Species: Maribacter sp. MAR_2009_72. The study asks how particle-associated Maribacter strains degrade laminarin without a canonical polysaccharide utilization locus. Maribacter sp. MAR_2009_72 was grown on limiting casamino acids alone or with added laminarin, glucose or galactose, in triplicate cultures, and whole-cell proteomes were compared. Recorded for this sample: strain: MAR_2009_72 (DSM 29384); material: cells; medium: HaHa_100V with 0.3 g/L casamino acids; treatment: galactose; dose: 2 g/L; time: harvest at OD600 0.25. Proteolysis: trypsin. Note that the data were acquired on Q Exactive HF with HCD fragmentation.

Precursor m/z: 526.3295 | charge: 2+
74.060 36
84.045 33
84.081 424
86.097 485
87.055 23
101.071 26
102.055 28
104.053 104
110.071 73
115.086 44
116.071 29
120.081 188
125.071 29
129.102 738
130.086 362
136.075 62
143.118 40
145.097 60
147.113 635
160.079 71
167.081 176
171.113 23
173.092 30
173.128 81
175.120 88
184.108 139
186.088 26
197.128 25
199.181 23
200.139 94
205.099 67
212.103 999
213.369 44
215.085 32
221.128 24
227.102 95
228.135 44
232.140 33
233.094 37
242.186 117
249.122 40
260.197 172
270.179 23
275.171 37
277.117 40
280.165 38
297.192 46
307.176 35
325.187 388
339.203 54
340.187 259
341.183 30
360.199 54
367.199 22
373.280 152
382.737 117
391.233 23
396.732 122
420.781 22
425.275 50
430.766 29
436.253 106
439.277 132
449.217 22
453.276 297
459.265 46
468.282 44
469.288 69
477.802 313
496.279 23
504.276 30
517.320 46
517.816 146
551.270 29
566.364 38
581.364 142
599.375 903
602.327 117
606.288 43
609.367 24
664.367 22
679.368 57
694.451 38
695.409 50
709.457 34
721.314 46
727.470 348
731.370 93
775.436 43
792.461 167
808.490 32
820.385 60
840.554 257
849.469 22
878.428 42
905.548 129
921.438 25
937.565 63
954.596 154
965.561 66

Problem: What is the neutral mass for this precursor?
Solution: The neutral mass is 1050.644 Da, from (m/z − 1.00728) × 2.

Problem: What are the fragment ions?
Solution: 147.11 y1 +K; 260.20 y2 +L; 373.28 y3 +L; 599.38 y5 +PE; 727.47 y6 +K; 840.55 y7 +L; 420.78 y7++; 954.60 y8 +N; 477.80 y8++; 212.10 b2 +PN; 325.19 b3 +L; 792.46 b7; 396.73 b7++; 905.55 b8 +L; 129.10 y1-H2O; 130.09 y1-NH3; 242.19 y2-H2O; 581.36 y5-H2O; 709.46 y6-H2O; 937.57 y8-NH3; 469.29 y8-NH3++; 307.18 b3-H2O; 436.25 b4-NH3; 775.44 b7-NH3; 184.11 a2; 297.19 a3; 517.32 prec-H2O++; 517.82 prec-NH3++; 200.14 internal NL-CO; 227.10 internal PE; 228.14 internal NL; 340.19 internal PEL; 468.28 internal LKPE; 84.05 imm. E-H2O; 84.08 imm. K-NH3; 86.10 imm. L/I; 87.06 imm. N; 102.06 imm. E

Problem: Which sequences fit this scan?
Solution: PNLKPELLK
P(correct): 0.99

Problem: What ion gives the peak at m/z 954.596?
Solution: The peak at m/z 954.596 is assigned to y8, which represents the last 8 residues (NLKPELLK), charge 1+.

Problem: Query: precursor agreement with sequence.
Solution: By calculation the m/z is 526.3291, which means an error of +0.7 ppm.